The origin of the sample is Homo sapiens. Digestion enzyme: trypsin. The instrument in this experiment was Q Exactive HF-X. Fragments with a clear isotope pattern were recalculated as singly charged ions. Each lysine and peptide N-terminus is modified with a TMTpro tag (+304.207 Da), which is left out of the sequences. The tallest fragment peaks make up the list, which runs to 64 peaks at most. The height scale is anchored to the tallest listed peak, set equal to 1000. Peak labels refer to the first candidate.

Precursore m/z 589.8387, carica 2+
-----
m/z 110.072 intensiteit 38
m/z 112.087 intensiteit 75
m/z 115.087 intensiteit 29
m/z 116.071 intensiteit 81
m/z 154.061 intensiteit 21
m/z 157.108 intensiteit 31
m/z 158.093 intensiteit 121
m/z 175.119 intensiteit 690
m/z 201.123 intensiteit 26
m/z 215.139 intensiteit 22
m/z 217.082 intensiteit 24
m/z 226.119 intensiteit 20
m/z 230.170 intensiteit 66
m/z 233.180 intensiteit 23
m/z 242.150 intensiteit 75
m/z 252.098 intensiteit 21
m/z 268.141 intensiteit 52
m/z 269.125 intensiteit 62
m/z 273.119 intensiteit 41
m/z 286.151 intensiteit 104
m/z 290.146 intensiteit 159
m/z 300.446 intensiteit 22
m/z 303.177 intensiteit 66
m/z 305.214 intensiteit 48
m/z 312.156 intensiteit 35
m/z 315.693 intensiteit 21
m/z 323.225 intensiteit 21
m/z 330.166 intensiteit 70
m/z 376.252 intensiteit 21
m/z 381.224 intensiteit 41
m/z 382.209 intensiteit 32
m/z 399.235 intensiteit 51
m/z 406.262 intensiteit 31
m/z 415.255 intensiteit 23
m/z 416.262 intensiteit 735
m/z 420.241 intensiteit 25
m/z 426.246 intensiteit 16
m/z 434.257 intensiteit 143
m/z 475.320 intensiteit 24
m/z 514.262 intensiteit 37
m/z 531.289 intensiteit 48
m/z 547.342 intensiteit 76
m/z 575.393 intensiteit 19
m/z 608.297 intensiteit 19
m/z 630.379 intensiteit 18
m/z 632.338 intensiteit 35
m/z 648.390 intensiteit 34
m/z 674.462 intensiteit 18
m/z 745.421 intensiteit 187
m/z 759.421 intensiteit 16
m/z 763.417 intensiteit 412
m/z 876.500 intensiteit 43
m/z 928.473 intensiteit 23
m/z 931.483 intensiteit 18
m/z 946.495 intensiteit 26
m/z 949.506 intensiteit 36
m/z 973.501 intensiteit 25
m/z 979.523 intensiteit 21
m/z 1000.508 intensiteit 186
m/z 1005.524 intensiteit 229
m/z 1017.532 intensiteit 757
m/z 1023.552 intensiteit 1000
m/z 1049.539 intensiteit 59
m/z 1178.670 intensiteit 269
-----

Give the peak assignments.
y(3) at 416.262 | y(1) at 175.119 | b(4) at 763.417 | precursor at 1178.670 | y(6) at 745.421 | b(1) at 434.257 | y(1)-NH3 at 158.093 | y(2)-NH3 at 286.151 | b(2) at 547.342 | LQ internal at 242.150 | Imm-R-NH3 at 112.087 | LTD internal at 330.166 | y(2) at 303.177 | y(3)-NH3 at 399.235 | cleaved tag at 305.214 | y(4) at 531.289 | b(5) at 876.500 | y(4)-NH3 at 514.262 | y(5) at 632.338 | LTD-H2O internal at 312.156 | b(3) at 648.390 | y(1)-H2O at 157.108 | a(1) at 406.262 | TD internal at 217.082 | LT internal at 215.139 | b(3)-H2O at 630.379

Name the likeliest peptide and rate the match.
ELTDLQR (99%)

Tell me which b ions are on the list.
b1, b2, b3, b4 and b5.

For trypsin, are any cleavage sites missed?
It has none.

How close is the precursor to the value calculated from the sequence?
The mass error is +0.1 ppm, as the calculated m/z is 589.8386.

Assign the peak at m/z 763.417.
Ion b(4) is the peak at m/z 763.417: the first 4 residues (ELTD), charge 1+.